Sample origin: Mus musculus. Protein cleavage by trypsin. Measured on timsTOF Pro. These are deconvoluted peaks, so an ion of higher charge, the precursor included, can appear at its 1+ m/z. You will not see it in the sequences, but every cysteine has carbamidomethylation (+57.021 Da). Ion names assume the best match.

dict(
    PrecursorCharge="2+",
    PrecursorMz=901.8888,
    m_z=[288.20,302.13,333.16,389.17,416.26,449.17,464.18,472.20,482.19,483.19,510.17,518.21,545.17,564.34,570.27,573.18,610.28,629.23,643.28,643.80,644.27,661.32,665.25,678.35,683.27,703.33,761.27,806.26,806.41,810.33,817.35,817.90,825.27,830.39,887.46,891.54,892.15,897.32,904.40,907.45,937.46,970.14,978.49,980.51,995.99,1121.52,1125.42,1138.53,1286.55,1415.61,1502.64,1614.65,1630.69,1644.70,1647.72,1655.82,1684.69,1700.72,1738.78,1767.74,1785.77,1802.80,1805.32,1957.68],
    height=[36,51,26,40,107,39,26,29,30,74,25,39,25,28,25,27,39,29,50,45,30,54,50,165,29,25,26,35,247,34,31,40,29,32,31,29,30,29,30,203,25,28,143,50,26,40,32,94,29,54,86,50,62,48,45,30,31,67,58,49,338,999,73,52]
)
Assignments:
806.41: y6
907.45: y7
678.35: y5
978.49: y8
416.26: y3
1138.53: y9
1630.69: y13
661.32: y5-NH3
302.13: b3
643.28: y10++
665.25: b6
1121.52: y9-NH3
389.17: b4
518.21: b5
1125.42: b10
1684.69: y14-NH3
825.27: b7
761.27: b7-CH4SO
Proposed peptides: {"TAESEM(ox)CATQDFQLR": "secure, 99%"}
Formula: C72H115N21O29S2 | Backbone bonds with an ion: 10 of 14 | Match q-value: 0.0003 | Protein's organism: Mus musculus | Precursor neutral mass: 1801.763 Da | Order taken from the database: T1-A2, D11-F12, Q13-R15